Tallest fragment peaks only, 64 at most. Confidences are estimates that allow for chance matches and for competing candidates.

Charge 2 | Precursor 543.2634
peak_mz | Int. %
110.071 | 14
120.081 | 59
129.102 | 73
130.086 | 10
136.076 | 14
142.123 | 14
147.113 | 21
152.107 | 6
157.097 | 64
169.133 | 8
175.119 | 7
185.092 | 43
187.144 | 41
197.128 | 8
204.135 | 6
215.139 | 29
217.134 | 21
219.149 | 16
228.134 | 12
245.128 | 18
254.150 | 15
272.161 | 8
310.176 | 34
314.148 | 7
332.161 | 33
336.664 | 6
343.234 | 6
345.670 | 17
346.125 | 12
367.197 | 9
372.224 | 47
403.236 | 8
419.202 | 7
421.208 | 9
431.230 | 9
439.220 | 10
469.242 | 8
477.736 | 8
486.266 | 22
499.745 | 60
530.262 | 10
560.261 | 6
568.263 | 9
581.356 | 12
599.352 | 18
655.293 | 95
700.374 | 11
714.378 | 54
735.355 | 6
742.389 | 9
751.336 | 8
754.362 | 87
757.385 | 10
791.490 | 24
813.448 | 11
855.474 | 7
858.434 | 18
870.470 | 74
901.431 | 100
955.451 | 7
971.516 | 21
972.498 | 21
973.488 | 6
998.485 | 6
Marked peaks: 147.11 is y_1; 310.18 is y_2; 439.22 is y_3; 568.26 is y_4; 655.29 is y_5; 754.36 is y_6; 901.43 is y_7; 998.49 is y_8; 499.75 is y_8++; 185.09 is b_2; 332.16 is b_3; 431.23 is b_4; 129.10 is y_1-H2O; 130.09 is y_1-NH3; 421.21 is y_3-H2O; 314.15 is b_3-H2O; 157.10 is a_2; 403.24 is a_4; 217.13 is internal-PF-CO; 245.13 is internal-PF; 346.13 is internal-SEE; 120.08 is imm(F); 136.08 is imm(Y)
Peptide: SPFVSEEYK (confidence 0.99)
PTMs: none
Mass error: +4.2 ppm
Share of listed intensity explained: 55%
Backbone bonds with an ion: 8 of 8
Measured neutral mass: 1084.512 Da
Stretches of unproven order: none
Looks chimeric with: LTGVDINPGAK, charge 2, m/z 542.81; its peaks: 215.14 is b_2; 272.16 is b_3; 372.22 is y_4; 486.27 is y_5; 599.35 is y_6; 714.38 is y_7; 813.45 is y_8; 870.47 is y_9; 971.52 is y_10

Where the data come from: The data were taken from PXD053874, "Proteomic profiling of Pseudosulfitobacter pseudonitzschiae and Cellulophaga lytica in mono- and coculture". Species in the dataset: Cellulophaga lytica and Pseudosulfitobacter pseudonitzschiae. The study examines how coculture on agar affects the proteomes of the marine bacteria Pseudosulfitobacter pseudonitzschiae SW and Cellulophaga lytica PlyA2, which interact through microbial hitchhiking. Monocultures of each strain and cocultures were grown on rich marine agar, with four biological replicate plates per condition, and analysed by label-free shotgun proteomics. Sample conditions: material: cells from agar colonies; medium: RMAR agar (1.2% agar). For digestion, trypsin was used. Which instrument and fragmentation? Orbitrap Exploris 480 and HCD.